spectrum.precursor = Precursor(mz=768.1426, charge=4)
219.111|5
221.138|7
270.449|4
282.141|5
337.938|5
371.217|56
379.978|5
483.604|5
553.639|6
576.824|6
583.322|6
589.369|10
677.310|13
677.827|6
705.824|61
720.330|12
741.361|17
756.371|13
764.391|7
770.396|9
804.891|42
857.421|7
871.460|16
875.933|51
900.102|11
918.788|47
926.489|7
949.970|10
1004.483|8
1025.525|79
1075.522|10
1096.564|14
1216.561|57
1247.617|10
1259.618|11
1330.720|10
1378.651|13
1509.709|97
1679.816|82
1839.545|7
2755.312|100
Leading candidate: AVYDRN[+0.9840]GYLYHGVVAAFAESLRENGIAL
Estimated confidence: good, 85%
Close rivals: something unlisted, speculative, 15%
Explained intensity: 44% | Cleavages seen: 8 of 27 | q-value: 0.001 | Measured neutral mass: 3068.541 Da | Stretches of unproven order: A1-N6, G7-Y10, F17-L28
Fragment assignments: 720.330 b6+ | 1216.561 b10+ | 677.310 b11++ | 705.824 b12++ | 1509.709 b13+ | 804.891 b14++ | 1679.816 b15+ | 875.933 b16++ | 219.111 int. AF

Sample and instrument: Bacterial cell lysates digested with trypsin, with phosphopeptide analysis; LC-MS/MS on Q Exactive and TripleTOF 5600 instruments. Conditions of this sample: organism: Helicobacter pylori. The peptides come from proteins digested with trypsin.